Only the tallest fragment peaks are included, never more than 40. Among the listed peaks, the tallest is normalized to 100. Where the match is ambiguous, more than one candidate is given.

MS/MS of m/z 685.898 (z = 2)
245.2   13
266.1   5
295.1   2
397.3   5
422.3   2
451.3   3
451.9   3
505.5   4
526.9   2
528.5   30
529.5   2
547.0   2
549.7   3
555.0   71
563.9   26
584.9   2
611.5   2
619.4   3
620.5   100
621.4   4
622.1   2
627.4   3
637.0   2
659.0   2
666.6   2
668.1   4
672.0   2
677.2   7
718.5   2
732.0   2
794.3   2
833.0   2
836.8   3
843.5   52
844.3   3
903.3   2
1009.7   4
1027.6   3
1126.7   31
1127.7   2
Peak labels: 245.2 (y(2) +LL), 528.5 (y(5) +PSV), 627.4 (y(6) +V), 843.5 (b(4)), 1027.6 (b(6) +PS), 1126.7 (b(7) +V), 1009.7 (b(6)-H2O), 677.2 (precursor-H2O 2+), 529.5 (y(5) 13C), 1127.7 (b(7) 13C)
Leading candidate: (tmtpro)-YFEVPSVLL - very strong, 99%
Formula: C61[13C]7H104N10[15N]2O17
Calculated mass: 1369.7818 Da
Matched intensity: 35%
Bonds covered: 4 of 8
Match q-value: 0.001
Protein's organism: Mus musculus
Residues whose order the peaks leave open: Y1-E3, P5-S6

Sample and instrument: The sample under study is from Mus musculus. Digestion: trypsin. Instrument: Orbitrap Eclipse; fragmentation: CID. Fragment masses are of low resolution, good to about 0.5 m/z.